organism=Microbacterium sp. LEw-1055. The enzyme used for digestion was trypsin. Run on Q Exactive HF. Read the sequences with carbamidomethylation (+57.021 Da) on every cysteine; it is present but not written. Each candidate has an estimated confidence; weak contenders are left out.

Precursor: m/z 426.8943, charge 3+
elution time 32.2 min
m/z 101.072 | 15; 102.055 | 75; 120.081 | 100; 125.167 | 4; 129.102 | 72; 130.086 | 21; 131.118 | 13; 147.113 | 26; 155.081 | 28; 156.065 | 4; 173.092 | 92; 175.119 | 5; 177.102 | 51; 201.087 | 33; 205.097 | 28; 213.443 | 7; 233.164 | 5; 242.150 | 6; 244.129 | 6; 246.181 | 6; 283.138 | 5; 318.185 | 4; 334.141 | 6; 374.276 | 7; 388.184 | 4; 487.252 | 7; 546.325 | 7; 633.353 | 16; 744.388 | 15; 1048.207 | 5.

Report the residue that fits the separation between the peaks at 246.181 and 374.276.
The distance between the peaks is 128.095, which fits the residue mass of lysine (K), 128.095.

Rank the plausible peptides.
1. AEGFLQSGDKVK	99%

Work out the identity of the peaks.
101.072: immonium Q
102.055: immonium E
120.081: immonium F
129.102: y1-H2O
130.086: y1-NH3
147.113: y1
173.092: a2
177.102: internal GF-CO
201.087: b2
205.097: internal GF
242.150: internal LQ
244.129: internal DK
246.181: y2
334.141: internal EGF
374.276: y3
388.184: internal SGDK
546.325: y5
633.353: y6
744.388: y7-NH3